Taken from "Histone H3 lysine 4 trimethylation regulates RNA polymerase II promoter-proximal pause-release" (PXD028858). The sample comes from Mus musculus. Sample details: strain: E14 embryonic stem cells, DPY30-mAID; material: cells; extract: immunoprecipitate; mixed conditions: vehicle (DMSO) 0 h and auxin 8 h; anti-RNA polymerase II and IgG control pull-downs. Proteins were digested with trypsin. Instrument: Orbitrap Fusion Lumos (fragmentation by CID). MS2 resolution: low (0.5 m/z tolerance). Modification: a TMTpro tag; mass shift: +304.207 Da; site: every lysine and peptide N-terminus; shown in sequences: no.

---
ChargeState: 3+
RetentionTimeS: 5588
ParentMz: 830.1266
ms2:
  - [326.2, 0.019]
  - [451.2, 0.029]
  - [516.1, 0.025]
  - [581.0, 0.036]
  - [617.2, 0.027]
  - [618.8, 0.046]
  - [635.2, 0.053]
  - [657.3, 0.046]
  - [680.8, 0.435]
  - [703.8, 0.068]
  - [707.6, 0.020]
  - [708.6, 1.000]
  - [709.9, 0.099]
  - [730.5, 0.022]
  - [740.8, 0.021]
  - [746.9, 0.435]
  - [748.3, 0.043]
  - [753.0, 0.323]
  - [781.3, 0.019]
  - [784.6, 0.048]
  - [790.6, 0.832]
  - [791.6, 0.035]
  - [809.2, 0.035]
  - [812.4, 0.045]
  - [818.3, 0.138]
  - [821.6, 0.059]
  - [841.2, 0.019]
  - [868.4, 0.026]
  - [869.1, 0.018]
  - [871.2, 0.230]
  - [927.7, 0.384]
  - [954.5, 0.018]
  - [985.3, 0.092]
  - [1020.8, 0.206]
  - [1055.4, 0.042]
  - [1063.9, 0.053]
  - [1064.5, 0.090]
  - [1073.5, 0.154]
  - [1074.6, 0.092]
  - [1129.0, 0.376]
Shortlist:
- TFTVTEKPEVIDASELT | 99%
Modified residues: only the fixed ones
Precursor mass error: -1.0 ppm
Explained intensity: 52%
Bond coverage: 10 of 16
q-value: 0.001
Precursor neutral mass: 2487.358 Da
Specificity: one end was not made by the enzyme
Order not fixed by the main ion series: T1-V4, E6-K7, P8-E9, L16-T17
Fragment matches:
y(6)-H2O	617.2
y(6)	635.2
b(7)++	708.6
y(7)	748.3
b(9)-H2O++	812.4
y(12)++	818.3
b(9)++	821.6
y(13)++	868.4
b(10)++	871.2
b(11)++	927.7
b(12)++	985.3
b(13)++	1020.8
b(14)++	1064.5
y(10)	1073.5
y(10) isotope	1074.6
b(15)++	1129.0